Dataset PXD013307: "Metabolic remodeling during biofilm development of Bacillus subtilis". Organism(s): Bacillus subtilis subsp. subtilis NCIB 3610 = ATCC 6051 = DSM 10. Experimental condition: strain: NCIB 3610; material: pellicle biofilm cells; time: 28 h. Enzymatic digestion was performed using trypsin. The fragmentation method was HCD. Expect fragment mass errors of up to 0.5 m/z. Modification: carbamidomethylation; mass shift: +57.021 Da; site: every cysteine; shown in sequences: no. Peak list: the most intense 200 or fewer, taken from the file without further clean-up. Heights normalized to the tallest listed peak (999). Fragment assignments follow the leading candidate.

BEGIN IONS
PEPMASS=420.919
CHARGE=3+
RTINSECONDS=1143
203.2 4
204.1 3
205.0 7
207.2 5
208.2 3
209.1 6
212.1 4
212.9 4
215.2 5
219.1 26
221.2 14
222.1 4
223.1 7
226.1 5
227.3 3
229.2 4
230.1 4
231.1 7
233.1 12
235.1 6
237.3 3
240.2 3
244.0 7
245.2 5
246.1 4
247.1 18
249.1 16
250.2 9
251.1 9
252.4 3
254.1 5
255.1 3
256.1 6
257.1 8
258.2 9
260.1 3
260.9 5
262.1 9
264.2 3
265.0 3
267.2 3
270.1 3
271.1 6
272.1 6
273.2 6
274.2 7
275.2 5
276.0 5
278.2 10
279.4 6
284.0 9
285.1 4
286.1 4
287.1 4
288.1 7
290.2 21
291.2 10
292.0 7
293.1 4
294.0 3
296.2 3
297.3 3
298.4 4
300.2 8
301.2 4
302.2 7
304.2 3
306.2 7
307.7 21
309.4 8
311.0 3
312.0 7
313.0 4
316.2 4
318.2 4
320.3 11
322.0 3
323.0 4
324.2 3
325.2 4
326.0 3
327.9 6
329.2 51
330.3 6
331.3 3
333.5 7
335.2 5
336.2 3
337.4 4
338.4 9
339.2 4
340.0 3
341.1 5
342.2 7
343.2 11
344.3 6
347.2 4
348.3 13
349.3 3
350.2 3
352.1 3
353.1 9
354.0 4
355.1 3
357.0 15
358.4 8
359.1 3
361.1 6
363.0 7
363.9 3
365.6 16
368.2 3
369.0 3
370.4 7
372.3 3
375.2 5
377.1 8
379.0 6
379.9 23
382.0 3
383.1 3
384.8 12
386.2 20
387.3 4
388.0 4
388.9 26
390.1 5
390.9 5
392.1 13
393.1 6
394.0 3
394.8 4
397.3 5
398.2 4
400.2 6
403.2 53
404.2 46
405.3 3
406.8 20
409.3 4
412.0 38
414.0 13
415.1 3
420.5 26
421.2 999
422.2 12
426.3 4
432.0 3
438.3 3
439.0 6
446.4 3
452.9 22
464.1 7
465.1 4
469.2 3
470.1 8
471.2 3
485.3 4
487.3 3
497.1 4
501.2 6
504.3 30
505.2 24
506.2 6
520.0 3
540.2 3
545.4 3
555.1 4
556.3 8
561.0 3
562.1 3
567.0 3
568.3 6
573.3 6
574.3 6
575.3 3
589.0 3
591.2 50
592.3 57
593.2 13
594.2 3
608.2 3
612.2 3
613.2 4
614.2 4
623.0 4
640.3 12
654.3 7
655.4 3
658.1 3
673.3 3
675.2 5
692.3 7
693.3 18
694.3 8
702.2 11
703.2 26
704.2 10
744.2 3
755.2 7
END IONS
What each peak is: no ion series assigned
Possible sequences: unidentified
Measured neutral mass: 1259.735 Da